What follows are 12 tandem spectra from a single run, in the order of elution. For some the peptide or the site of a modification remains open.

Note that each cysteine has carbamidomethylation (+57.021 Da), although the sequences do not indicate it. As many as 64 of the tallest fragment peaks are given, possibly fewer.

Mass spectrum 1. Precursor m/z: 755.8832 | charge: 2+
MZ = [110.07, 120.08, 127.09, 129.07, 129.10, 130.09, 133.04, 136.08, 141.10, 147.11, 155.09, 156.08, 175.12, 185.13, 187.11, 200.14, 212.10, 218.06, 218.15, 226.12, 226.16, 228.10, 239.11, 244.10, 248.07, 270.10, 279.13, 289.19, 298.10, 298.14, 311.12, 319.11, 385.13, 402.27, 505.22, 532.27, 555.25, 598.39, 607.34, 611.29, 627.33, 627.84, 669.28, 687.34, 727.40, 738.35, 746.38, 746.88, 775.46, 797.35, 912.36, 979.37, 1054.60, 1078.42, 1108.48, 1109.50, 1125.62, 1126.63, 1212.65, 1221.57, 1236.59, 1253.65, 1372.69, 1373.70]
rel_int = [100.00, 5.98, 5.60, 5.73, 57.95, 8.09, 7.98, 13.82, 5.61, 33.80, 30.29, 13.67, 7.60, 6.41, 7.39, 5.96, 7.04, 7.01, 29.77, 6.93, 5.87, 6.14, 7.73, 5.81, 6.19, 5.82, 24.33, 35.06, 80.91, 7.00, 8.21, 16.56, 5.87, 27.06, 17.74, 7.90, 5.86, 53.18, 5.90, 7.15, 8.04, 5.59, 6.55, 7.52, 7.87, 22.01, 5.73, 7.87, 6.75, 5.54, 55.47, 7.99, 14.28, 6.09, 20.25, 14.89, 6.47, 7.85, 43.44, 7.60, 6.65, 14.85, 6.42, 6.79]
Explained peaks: 147.11 [y1]; 218.15 [y2]; 289.19 [y3]; 402.27 [y4]; 598.39 [y6]; 1054.60 [y11]; 1125.62 [y12]; 1212.65 [y13]; 1372.69 [y14]; 298.10 [b2]; 385.13 [b3]; 669.28 [b7]; 797.35 [b8]; 912.36 [b9]; 505.22 [b10(2+)]; 1108.48 [b11]; 1221.57 [b12]; 611.29 [b12(2+)]; 129.10 [y1-H2O]; 130.09 [y1-NH3]; 200.14 [y2-H2O]; 270.10 [a2]; 746.38 [prec-H2O(2+)]; 129.07 [int(AG)]; 185.13 [int(LA)]; 244.10 [int(QD)]; 248.07 [int(CS)]; 319.11 [int(CSA)]; 110.07 [imm H]; 133.04 [imm C(cam)]; 746.88 [prec-H2O(2+) iso1]; 1126.63 [y12 iso1]; 1373.70 [y14 iso1]
Best hit: HCSAGGVQDPVLAAK isolated at M+1 (secure, 99%)
Chemical formula: C63H104N20O21S | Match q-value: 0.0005 | Species: Nematostella vectensis

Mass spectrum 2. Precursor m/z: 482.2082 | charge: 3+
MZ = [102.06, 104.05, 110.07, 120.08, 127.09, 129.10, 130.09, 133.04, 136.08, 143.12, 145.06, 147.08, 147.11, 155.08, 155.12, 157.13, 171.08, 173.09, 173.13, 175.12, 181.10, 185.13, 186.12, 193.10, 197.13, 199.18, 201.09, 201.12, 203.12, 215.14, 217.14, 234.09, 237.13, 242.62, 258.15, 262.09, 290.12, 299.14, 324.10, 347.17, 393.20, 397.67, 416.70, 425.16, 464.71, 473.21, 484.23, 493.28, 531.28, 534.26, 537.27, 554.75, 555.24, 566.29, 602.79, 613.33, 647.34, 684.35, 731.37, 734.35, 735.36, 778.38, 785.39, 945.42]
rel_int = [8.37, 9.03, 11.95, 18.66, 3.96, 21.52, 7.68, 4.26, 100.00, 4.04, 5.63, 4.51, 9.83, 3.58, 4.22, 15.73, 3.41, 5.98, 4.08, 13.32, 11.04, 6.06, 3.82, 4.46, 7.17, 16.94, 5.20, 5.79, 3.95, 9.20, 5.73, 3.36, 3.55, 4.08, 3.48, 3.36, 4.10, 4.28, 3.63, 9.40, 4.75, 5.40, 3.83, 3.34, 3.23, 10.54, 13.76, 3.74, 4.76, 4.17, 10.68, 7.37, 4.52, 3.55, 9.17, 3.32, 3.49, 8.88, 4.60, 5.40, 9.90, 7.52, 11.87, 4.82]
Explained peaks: 175.12 [y1]; 347.17 [y3]; 484.23 [y4]; 242.62 [y4(2+)]; 684.35 [y6]; 785.39 [y7]; 393.20 [y7(2+)]; 945.42 [y8]; 473.21 [y8(2+)]; 554.75 [y9(2+)]; 464.71 [y8-NH3(2+)]; 145.06 [a2]; 110.07 [imm H]; 133.04 [imm C(cam)]; 136.08 [imm Y]
Best hit: DGYYCTSIHGDR isolated at M+1 (secure, 99%)
Chemical formula: C60H86N18O22S | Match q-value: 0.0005

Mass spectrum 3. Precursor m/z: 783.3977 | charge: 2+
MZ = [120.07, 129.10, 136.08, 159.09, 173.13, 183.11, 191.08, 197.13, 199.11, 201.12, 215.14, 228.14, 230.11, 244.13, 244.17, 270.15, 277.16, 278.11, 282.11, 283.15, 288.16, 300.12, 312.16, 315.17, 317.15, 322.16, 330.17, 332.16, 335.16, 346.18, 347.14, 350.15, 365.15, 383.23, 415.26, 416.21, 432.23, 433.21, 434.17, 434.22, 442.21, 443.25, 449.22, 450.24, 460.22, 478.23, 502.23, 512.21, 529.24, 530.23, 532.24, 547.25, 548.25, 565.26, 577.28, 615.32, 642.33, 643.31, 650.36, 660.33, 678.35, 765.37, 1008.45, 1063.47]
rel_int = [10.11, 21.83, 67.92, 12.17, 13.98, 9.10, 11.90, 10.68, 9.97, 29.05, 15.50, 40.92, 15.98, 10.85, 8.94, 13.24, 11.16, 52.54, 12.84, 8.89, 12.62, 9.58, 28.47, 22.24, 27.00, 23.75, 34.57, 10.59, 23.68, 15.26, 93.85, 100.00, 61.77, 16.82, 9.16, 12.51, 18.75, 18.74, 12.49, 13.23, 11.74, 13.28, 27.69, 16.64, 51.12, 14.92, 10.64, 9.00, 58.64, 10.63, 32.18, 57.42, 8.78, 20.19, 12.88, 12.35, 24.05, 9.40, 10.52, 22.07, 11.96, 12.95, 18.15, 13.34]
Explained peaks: 1008.45 [y9]; 215.14 [b2]; 129.10 [y1-H2O]; 244.13 [y2-NH3]; 197.13 [b2-H2O]
Best hit: LTTQLTDSELDSNK isolated at M+1 (uncertain, 45%); else anything else (uncertain, 55%)

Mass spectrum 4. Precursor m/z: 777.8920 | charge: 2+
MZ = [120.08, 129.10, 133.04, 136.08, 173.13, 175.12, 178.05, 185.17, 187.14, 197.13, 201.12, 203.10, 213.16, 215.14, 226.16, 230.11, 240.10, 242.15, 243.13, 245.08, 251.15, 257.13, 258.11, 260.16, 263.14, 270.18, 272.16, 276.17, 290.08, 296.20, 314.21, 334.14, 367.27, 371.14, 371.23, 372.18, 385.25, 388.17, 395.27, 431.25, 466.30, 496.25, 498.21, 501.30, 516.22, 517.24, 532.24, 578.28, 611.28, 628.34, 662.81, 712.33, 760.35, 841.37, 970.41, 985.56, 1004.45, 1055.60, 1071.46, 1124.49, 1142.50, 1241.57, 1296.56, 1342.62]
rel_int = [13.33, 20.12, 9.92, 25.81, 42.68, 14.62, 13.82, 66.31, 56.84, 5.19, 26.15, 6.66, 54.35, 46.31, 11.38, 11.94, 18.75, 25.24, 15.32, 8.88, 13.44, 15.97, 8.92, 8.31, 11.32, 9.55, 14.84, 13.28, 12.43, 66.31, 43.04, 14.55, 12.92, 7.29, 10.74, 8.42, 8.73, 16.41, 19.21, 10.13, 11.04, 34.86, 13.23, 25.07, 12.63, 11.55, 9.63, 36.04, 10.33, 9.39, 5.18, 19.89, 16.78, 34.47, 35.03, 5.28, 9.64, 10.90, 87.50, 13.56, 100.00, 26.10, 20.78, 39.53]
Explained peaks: 175.12 [y1]; 276.17 [y2]; 496.25 [y4]; 611.28 [y5]; 712.33 [y6]; 841.37 [y7]; 970.41 [y8]; 1071.46 [y9]; 1142.50 [y10]; 1241.57 [y11]; 1342.62 [y12]; 213.16 [b2]; 314.21 [b3]; 1124.49 [y10-H2O]; 662.81 [y12-H2O(2+)]; 296.20 [b3-H2O]; 395.27 [b4-H2O]; 466.30 [b5-H2O]; 185.17 [a2]; 173.13 [int(TV-CO)]; 187.14 [int(LT-CO)]; 197.13 [int(LT-H2O)]; 201.12 [int(TV)]; 215.14 [int(LT)]; 272.16 [int(TVA)]; 385.25 [int(LTVA)]; 136.08 [imm Y]
Best hit: VLTVATEETDGYTR (secure, 99%)
Chemical formula: C66H107N17O26 | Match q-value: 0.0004 | Species: Nematostella vectensis

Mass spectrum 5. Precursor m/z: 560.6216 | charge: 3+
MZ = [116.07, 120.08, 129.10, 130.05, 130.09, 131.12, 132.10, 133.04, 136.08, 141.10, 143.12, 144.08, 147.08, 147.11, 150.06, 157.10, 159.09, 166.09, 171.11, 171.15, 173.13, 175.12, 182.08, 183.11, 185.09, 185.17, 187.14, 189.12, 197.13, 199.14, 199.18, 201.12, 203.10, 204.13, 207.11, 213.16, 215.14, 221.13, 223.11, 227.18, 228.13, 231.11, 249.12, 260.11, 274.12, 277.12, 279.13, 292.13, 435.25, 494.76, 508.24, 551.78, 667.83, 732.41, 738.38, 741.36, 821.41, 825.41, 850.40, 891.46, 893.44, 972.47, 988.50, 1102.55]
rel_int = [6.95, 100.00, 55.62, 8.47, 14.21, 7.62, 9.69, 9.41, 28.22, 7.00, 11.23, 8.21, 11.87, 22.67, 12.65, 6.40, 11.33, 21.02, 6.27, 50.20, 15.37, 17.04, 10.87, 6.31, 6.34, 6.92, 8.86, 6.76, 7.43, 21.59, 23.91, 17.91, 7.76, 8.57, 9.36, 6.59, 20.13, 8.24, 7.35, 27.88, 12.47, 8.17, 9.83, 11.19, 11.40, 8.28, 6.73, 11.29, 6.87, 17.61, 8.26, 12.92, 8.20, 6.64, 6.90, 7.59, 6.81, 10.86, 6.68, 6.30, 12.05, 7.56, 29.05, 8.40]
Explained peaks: 175.12 [y1]; 891.46 [y8]; 988.50 [y9]; 494.76 [y9(2+)]; 1102.55 [y10]; 551.78 [y10(2+)]; 667.83 [y12(2+)]; 741.36 [y13(2+)]; 199.14 [b2]; 171.15 [a2]; 120.08 [imm F]
Best hit: VVFTMNPSSEGLKDR (probable, 85%); else anything else (outside chance, 15%)
Chemical formula: C72H118N20O24S | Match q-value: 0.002 | Species: Nematostella vectensis

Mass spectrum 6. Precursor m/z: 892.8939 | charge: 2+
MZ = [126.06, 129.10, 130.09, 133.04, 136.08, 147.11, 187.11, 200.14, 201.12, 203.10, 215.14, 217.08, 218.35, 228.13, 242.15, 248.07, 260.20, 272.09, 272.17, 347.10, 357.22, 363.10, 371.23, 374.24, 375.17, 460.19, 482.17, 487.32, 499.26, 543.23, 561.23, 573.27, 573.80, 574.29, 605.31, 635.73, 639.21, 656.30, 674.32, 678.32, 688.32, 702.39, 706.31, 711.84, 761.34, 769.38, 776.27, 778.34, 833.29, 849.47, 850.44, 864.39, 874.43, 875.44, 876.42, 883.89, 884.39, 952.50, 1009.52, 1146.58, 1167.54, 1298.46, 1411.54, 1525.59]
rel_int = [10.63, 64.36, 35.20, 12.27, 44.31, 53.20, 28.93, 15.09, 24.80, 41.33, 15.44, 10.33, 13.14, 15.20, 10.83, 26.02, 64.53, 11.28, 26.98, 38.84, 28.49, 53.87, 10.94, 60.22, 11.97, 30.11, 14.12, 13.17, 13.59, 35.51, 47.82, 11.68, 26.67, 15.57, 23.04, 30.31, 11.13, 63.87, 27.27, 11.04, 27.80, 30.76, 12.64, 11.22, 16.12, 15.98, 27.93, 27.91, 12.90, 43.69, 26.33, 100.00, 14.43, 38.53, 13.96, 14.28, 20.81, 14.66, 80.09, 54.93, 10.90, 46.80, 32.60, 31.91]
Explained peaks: 147.11 [y1]; 260.20 [y2]; 374.24 [y3]; 487.32 [y4]; 952.50 [y8]; 1009.52 [y9]; 1146.58 [y10]; 573.80 [y10(2+)]; 711.84 [y12(2+)]; 248.07 [b2]; 363.10 [b3]; 639.21 [b5]; 776.27 [b6]; 833.29 [b7]; 1298.46 [b11]; 1411.54 [b12]; 1525.59 [b13]; 129.10 [y1-H2O]; 130.09 [y1-NH3]; 357.22 [y3-NH3]; 883.89 [prec-H2O(2+)]; 884.39 [prec-NH3(2+)]; 133.04 [imm C(cam)]
Best hit: SCDFEHGTCGFINLK (secure, 99%)
Chemical formula: C76H113N21O25S2 | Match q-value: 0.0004 | Species: Nematostella vectensis

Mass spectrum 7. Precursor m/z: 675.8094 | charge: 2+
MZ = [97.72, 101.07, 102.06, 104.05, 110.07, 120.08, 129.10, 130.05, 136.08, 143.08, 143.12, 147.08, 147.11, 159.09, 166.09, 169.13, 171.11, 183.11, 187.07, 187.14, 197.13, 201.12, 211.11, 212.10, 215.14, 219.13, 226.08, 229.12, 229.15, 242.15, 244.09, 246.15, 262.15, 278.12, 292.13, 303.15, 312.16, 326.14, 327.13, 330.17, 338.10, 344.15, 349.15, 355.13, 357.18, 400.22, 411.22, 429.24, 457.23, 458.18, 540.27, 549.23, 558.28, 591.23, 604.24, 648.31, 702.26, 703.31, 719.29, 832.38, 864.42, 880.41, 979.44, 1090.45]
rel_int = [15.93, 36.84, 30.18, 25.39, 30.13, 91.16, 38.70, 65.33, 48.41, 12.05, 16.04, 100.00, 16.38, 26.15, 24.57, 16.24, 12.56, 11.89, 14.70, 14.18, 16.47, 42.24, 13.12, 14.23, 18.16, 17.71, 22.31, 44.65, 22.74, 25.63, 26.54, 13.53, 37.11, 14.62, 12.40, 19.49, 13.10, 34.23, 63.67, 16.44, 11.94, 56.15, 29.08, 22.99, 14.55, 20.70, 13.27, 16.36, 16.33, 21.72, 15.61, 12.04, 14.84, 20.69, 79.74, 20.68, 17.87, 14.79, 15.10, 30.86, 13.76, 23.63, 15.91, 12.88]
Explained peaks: 147.08 [y1]; 278.12 [y2]; 604.24 [y5]; 703.31 [y6]; 143.08 [b2]; 242.15 [b3]; 357.18 [b4]; 648.31 [b7]; 130.05 [y1-NH3]; 244.09 [int(DAG)]; 292.13 [int(AGY)]; 327.13 [int(PND)]; 101.07 [imm Q]; 104.05 [imm M]; 136.08 [imm Y]
Best hit: AAVDAGYVPNDMQ (secure, 99%)
Chemical formula: C57H87N15O21S | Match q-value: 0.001 | Species: Nematostella vectensis

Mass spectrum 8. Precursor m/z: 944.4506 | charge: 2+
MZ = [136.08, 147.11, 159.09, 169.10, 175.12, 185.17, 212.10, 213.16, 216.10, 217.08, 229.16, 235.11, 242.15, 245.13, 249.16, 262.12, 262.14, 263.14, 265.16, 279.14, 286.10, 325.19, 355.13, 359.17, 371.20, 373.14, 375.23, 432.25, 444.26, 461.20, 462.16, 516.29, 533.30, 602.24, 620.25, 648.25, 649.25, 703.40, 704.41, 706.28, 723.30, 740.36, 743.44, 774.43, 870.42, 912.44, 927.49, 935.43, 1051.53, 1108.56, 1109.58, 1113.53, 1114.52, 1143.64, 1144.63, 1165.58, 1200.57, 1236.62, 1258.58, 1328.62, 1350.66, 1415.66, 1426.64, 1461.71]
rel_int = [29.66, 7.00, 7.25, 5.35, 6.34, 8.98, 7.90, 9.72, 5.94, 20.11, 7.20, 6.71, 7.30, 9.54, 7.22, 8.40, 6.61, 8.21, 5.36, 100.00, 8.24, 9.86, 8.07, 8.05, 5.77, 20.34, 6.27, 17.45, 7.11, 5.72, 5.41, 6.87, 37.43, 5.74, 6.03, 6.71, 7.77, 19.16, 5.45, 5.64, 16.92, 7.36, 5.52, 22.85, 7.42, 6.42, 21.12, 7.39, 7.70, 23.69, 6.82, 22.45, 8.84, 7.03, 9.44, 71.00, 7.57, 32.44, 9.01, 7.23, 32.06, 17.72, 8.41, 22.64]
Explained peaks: 147.11 [y1]; 740.36 [y7]; 1113.53 [y10]; 1328.62 [y13]; 1415.66 [y14]; 870.42 [y17(2+)]; 245.13 [b2]; 359.17 [b3]; 935.43 [prec-NH3(2+)]; 136.08 [imm Y]
Best hit: FPNLSAGSPFEAQGSYSK isolated at M+1 (probable, 85%); else anything else (outside chance, 15%)
Chemical formula: C85H123N21O28 | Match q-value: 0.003 | Species: Nematostella vectensis

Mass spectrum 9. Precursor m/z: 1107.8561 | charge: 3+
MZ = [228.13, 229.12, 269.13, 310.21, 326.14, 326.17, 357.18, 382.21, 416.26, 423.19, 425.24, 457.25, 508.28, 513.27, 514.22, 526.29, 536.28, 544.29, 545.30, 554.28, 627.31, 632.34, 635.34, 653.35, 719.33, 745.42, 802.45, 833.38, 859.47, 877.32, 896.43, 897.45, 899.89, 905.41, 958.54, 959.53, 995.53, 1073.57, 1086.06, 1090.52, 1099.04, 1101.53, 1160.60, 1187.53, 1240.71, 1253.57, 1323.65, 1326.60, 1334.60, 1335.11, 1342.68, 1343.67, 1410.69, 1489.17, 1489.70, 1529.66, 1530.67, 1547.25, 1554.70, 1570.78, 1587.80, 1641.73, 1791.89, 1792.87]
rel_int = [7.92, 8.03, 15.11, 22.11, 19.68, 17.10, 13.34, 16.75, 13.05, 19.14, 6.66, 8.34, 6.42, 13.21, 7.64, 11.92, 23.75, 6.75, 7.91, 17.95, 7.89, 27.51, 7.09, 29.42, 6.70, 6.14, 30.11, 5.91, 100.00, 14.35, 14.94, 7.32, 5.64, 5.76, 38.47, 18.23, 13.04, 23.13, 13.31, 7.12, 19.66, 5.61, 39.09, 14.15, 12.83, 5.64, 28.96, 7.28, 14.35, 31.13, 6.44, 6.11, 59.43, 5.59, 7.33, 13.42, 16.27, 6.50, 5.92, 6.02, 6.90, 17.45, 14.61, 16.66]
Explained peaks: 416.26 [y3]; 545.30 [y4]; 632.34 [y5]; 745.42 [y6]; 802.45 [y7]; 859.47 [y8]; 958.54 [y9]; 1073.57 [y10]; 1160.60 [y11]; 1323.65 [y12]; 1410.69 [y13]; 1791.89 [y17]; 896.43 [y17(2+)]; 1253.57 [y23(2+)]; 1335.11 [y24(2+)]; 1489.70 [y27(2+)]; 229.12 [b2]; 554.28 [b5]; 653.35 [b6]; 1530.67 [b13]; 899.89 [b16(2+)]; 1187.53 [y22-NH3(2+)]; 1326.60 [y24-NH3(2+)]; 326.14 [b3-H2O]; 423.19 [b4-H2O]; 536.28 [b5-H2O]; 635.34 [b6-H2O]; 228.13 [int(NI)]; 269.13 [int(PGN)]; 310.21 [int(PLV)]; 326.17 [int(DPL)]; 382.21 [int(PGNI)]
Best hit: EVDPLVYN[Deamidated]MSHEDPGNISYSDVGGLSEQIR (uncertain, 55%); else EVDPLVYNMSHEDPGN[Deamidated]ISYSDVGGLSEQIR (outside chance, 35%)
Localization is not certain.
Species: Nematostella vectensis

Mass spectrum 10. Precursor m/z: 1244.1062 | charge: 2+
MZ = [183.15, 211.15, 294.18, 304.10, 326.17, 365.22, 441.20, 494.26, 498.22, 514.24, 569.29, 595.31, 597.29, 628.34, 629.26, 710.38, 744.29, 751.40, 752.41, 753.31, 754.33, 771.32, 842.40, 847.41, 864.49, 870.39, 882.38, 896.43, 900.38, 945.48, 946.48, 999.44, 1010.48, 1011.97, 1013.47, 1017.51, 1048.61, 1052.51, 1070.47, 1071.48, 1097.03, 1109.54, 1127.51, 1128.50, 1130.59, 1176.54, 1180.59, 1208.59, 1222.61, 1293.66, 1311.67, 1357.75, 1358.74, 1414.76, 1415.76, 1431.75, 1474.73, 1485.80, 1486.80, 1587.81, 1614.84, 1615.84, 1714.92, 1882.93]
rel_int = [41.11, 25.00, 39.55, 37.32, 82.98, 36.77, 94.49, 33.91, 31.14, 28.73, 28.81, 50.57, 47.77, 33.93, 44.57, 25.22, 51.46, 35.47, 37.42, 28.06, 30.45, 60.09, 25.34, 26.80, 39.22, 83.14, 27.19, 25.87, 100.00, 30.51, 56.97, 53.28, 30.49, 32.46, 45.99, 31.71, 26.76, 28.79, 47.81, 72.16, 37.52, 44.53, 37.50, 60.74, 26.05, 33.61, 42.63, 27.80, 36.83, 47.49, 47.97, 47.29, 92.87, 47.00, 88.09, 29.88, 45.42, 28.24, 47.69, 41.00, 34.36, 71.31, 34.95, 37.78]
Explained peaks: 1311.67 [y12]; 1474.73 [y13]; 1587.81 [y14]; 304.10 [b3]; 514.24 [b5]; 629.26 [b6]; 744.29 [b7]; 900.38 [b9]; 1013.47 [b10]; 1176.54 [b11]; 1011.97 [b19(2+)]; 1097.03 [b21(2+)]; 1293.66 [y12-H2O]; 1052.51 [b20-H2O(2+)]; 326.17 [int(DPL)]; 441.20 [int(DPLD)]; 498.22 [int(PLDDG)]; 597.29 [int(PLDDGV)]
Best hit: MGDPLDDGVIYGPLHNEQAVAIY (probable, 90%)
Chemical formula: C111H167N27O36S | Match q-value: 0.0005

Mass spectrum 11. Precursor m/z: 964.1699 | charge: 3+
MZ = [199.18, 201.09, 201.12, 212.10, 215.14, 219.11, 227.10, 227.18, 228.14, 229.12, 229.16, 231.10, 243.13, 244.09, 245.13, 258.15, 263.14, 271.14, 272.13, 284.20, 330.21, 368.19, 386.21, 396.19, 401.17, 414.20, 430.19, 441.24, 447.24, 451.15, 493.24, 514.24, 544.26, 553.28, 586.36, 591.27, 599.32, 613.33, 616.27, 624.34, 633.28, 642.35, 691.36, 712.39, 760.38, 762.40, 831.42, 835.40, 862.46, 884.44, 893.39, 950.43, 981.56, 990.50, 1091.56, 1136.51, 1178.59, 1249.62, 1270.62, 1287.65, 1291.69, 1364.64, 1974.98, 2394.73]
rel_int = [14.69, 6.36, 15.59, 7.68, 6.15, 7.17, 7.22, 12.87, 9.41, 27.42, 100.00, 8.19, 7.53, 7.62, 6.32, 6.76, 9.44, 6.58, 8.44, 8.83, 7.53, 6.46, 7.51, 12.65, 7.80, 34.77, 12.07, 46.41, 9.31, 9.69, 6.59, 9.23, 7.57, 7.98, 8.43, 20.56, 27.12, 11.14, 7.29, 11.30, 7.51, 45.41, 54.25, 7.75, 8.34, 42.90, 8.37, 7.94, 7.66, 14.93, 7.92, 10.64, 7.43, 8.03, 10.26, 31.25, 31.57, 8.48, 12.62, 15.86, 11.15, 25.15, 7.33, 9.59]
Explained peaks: 447.24 [y4]; 691.36 [y6]; 762.40 [y7]; 990.50 [y9]; 1091.56 [y10]; 1178.59 [y11]; 1291.69 [y12]; 613.33 [b6]; 712.39 [b7]; 981.56 [b10]; 271.14 [int(GVN)]; 272.13 [int(AEA)]
Best hit: VAEALEVGLVGVNESMISTEVAPFGGWK isolated at M+1 (probable, 85%); else anything else (outside chance, 15%)
Chemical formula: C130H205N31O41S | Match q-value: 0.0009 | Species: Nematostella vectensis

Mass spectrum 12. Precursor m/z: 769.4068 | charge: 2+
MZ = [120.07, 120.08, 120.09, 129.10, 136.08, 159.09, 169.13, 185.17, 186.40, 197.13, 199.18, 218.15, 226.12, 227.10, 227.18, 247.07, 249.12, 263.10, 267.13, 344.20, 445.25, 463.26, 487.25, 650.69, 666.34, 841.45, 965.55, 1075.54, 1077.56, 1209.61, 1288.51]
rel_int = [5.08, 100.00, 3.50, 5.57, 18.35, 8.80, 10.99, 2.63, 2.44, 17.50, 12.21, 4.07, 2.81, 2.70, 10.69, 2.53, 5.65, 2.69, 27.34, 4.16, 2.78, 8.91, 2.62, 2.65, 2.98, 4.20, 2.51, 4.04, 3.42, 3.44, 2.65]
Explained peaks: 120.07 [y1]; 267.13 [y2]; 463.26 [y4]; 227.18 [b2]; 841.45 [b7]; 1075.54 [b9]; 249.12 [y2-H2O]; 445.25 [y4-H2O]; 199.18 [a2]; 169.13 [int(PV-CO)]; 197.13 [int(PV)]; 344.20 [int(PVF)]; 120.08 [imm F]; 136.08 [imm Y]; 159.09 [imm W]
Best hit: LLLEGWEYAPVFT (probable, 90%)
Chemical formula: C76H108N14O20 | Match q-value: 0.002 | Species: Nematostella vectensis

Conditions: Species: Nematostella vectensis. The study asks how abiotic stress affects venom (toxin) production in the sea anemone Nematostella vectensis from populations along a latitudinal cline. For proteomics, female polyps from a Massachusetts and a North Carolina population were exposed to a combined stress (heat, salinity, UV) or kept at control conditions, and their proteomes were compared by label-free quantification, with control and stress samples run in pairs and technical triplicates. Sample conditions: material: whole polyps (3 females pooled); strain: North Carolina population; treatment: control (20 °C, normal conditions). The enzyme used for digestion was trypsin. For these measurements the instrument was Q Exactive and fragmentation was done by HCD.